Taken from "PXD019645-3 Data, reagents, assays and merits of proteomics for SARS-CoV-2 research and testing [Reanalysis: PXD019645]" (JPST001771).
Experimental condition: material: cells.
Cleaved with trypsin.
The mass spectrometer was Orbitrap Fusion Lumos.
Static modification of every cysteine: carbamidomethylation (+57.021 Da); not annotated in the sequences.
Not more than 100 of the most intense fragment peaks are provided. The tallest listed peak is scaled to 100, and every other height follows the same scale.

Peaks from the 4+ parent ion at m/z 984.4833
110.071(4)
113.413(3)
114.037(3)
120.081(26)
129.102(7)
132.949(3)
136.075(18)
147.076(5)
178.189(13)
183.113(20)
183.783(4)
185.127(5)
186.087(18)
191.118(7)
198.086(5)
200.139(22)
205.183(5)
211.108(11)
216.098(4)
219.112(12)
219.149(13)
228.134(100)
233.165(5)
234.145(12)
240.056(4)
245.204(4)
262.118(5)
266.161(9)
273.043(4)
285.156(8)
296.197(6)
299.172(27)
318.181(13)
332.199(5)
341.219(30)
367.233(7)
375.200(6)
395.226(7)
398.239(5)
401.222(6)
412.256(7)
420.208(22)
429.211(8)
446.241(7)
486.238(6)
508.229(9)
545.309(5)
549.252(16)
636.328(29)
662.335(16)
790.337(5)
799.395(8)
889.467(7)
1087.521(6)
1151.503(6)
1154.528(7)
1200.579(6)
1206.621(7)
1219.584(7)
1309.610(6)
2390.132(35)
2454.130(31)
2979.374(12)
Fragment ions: y2 234.145; y4 420.208; y5 549.252; y6 662.335; y8 889.467; y21 2454.130; y25 2979.374; b2 228.134; b3 341.219; b4 412.256; y1-18 129.102; y10-64 1087.521; y21-64 2390.132; b2-17 211.108; b4-17 395.226; a2 200.139; internal LA 185.127; internal AN 186.087; internal AF-28 191.118; internal NT-18 198.086; internal NT 216.098; internal AF 219.112; internal FN 262.118; internal HK 266.161; internal VAN 285.156; internal NLA 299.172; internal AFV 318.181; internal LAF 332.199; internal NLF 375.200; internal VANL 398.239; internal NLAF 446.241; internal PCLHK 636.328; immonium H 110.071; immonium F 120.081; immonium Y 136.075
Ranking:
#1 LNLAFVANLFNTYPCLHKPNNNDIDM[Oxidation]NLLEGESK, 0.90
Mods: oxidation on M26
Elemental formula: C173H268N46O55S2
Calculated monoisotopic mass: 3933.9030 Da
Intensity explained: 75%
Bonds covered: 10 of 33
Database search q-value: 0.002
Measured neutral mass: 3933.904 Da
Order not fixed by the main ion series: L1-N2, F5-L9, F10-Y13, P14-M26, N27-L28, G31-E32, S33-K34